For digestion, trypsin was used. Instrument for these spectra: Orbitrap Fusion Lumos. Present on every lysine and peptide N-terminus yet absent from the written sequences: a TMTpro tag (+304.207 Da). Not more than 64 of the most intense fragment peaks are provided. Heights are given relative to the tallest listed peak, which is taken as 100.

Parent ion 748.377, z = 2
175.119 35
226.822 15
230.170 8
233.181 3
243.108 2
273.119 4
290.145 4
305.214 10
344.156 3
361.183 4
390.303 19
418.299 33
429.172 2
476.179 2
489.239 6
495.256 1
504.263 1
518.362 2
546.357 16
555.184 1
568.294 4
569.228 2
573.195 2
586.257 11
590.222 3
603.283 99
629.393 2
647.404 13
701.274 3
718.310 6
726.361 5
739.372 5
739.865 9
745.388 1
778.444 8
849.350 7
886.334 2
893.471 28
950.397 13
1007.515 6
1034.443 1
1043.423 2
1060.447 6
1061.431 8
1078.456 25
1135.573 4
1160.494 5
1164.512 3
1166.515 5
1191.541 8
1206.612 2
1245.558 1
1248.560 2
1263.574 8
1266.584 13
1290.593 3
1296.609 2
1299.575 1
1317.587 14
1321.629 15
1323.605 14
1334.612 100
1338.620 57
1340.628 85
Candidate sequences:
1. IQTMDNQADR | 99%
Chemical formula: C54[13C]7H103N17[15N]2O22S | Share of listed intensity explained: 52% | Residues the ladder does not order: none
Ions assigned:
y1 175.119
internal NQ 243.108
y2-NH3 273.119
y2 290.145
whole tag 305.214
y3-NH3 344.156
y3 361.183
a1 390.303
b1 418.299
internal DNQA 429.172
internal QTMD 476.179
y4 489.239
a2 518.362
b2 546.357
y5-NH3 586.257
y5 603.283
b3-H2O 629.393
b3 647.404
y6 718.310
precursor-H2O++ 739.372
precursor-NH3++ 739.865
b4 778.444
y7 849.350
b5 893.471
y8 950.397
b6 1007.515
y9-H2O 1060.447
y9-NH3 1061.431
y9 1078.456
b7 1135.573
b8 1206.612
b9 1321.629